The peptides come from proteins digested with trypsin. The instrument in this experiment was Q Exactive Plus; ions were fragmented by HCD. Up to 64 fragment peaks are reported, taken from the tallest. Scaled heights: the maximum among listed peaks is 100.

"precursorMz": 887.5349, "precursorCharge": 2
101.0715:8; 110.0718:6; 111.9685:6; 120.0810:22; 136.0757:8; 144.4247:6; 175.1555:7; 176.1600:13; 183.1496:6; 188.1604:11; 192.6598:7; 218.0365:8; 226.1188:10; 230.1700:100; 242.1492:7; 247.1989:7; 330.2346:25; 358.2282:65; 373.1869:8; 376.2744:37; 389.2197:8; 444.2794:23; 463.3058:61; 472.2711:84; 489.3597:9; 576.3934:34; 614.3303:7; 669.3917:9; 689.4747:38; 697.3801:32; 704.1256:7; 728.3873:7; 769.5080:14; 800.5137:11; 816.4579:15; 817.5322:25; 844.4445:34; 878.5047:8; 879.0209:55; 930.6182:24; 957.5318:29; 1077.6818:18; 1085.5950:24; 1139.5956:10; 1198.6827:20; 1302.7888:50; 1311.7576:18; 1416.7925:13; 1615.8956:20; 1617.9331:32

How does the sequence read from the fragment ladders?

Precursor m/z 887.5349 at 2+ works out to 1773.055 Da neutral mass.

y-ion ladder, read starting at the C-terminus, from H2O plus a proton (19.018):
y1 376.2744: +357.2566 = K(+229.16)
y2 463.3058: +87.0314 = S
y3 576.3934: +113.0876 = L/I
y4 689.4747: +113.0813 = L/I
y5 817.5322: +128.0575 = Q
y6 930.6182: +113.0860 = L/I
y7 1077.6818: +147.0636 = F
y9 1302.7888: +225.1070 = a gap that may be P + Q (this step gives no order)
From the final y ion to the full peptide (MH+): 471.27 = a gap that may be E + L/I, or N + Q, after taking off the terminal +229.16 (this step gives no order)

b ladder as read from the N-terminus, with a proton (1.007) as the base:
b1 358.2282: +357.2209 = Q with the terminal +229.16
b2 472.2711: +114.0429 = N
b4 697.3801: +225.1090 = a gap that may be P + Q (this step gives no order)
b5 844.4445: +147.0644 = F
b6 957.5318: +113.0873 = L/I
b7 1085.5950: +128.0632 = Q
b8 1198.6827: +113.0877 = L/I
b9 1311.7576: +113.0749 = L/I
Difference between MH+ less water and the last b ion: 444.29 = a gap that may be K(+229.16) + S (this step gives no order)

These steps get as far as [TMT6plex]-QN[225.1090 Da]FLQLLSK[TMT6plex], leaving the gaps open. L stands for leucine or isoleucine, which have the same mass.

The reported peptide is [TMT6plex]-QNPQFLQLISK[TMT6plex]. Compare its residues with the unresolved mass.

225.1090: PQ, 225.111 by calculation
Peptide mass: 1773.055 Da (calculated).

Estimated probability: 0.99
Peak annotations:
ion	m/z
y1	376.2744
y2	463.3058
y3	576.3934
y4	689.4747
y5	817.5322
y6	930.6182
y7	1077.6818
y9	1302.7888
b1	358.2282
b2	472.2711
b4	697.3801
b5	844.4445
b6	957.5318
b7	1085.5950
b8	1198.6827
b9	1311.7576
y5-NH3	800.5137
a1	330.2346
a2	444.2794
a5	816.4579
p-NH3 2+	879.0209
PQ internal	226.1188
LQ internal	242.1492
PQF internal	373.1869
QFL internal	389.2197
PQFLQ internal	614.3303
imm Q	101.0715
imm F	120.0810
tag ion	230.1700